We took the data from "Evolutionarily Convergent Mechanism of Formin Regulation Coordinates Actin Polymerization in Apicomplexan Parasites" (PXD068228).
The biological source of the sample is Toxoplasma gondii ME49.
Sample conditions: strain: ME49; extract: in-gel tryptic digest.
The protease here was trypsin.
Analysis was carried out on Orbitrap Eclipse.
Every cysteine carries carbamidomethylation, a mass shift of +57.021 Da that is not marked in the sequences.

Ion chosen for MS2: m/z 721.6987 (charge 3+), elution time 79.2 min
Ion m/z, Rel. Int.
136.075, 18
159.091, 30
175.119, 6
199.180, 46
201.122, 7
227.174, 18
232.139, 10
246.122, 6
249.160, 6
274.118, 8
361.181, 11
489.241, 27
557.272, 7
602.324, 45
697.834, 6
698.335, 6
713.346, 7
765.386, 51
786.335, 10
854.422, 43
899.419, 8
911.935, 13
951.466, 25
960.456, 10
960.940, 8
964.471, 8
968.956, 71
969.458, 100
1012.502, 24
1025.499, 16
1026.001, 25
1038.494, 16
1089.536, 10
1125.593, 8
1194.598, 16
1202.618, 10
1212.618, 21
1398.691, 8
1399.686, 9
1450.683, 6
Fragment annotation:
* 175.119 = y1+
* 232.139 = y2+
* 361.181 = y3+
* 489.241 = y4+
* 602.324 = y5+
* 765.386 = y6+
* 951.466 = y7+
* 1038.494 = y8+
* 1450.683 = y12+
* 854.422 = y14++
* 911.935 = y15++
* 968.956 = y16++
* 1025.499 = y17++
* 227.174 = b2+
* 1012.502 = b9+
* 1125.593 = b10+
* 1212.618 = b11+
* 1398.691 = b12+
* 1194.598 = b11-H2O+
* 199.180 = a2+
* 201.122 = int. IS
* 246.122 = int. SW-CO
* 274.118 = int. SW
* 136.075 = immonium Y
* 159.091 = immonium W
* 969.458 = y16++ iso1
* 1026.001 = y17++ iso1
* 1399.686 = b12+ iso1
Interpretation: LLNDTRPSDISWYLQEGR 99%
PTMs: none; Formula: C95H147N27O31; Calculated mass: 2162.0756 Da; Mass error: -0.6 ppm; Intensity explained: 88%; Bond coverage: 14 of 17; Taxon: Toxoplasma gondii; Measured neutral mass: 2162.074 Da